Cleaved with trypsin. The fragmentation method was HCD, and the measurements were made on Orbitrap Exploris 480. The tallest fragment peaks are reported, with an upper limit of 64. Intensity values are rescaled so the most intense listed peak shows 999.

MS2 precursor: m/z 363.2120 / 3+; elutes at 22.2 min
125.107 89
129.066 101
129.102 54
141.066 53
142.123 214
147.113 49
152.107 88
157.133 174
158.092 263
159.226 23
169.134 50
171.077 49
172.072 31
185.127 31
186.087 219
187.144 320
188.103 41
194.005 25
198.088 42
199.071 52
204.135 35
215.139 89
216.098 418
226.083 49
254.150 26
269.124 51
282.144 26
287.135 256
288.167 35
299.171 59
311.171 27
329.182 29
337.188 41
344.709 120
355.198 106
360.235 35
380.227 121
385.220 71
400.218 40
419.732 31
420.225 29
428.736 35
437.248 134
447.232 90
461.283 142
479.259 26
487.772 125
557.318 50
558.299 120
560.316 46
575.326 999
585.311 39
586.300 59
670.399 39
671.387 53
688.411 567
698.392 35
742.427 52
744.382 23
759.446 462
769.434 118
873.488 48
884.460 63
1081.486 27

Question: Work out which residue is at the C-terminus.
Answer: That is lysine (K).

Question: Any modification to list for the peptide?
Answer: Modifications to report: none.

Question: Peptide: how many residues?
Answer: 10 residues long.

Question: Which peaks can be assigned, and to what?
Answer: 129.10 y1-H2O; 147.11 y1; 157.13 internal AI-CO; 158.09 internal NA-CO; 185.13 internal AI; 186.09 internal NA; 187.14 a2; 188.10 internal TN-CO; 198.09 internal TN-H2O; 204.14 y2; 215.14 b2; 216.10 internal TN; 269.12 internal TNA-H2O; 287.14 internal TNA; 288.17 y5(2+); 299.17 internal NAI; 311.17 b3-H2O; 329.18 b3; 344.71 y6(2+); 360.24 y3; 380.23 y7(2+); 400.22 b4; 428.74 y8-NH3(2+); 437.25 y8(2+); 461.28 y4; 479.26 y9-NH3(2+); 487.77 y9(2+); 557.32 y5-H2O; 558.30 y5-NH3; 575.33 y5; 670.40 y6-H2O; 671.39 y6-NH3; 688.41 y6; 742.43 y7-NH3; 759.45 y7; 873.49 y8

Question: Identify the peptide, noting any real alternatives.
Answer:
1. LTNAINTRGK - very strong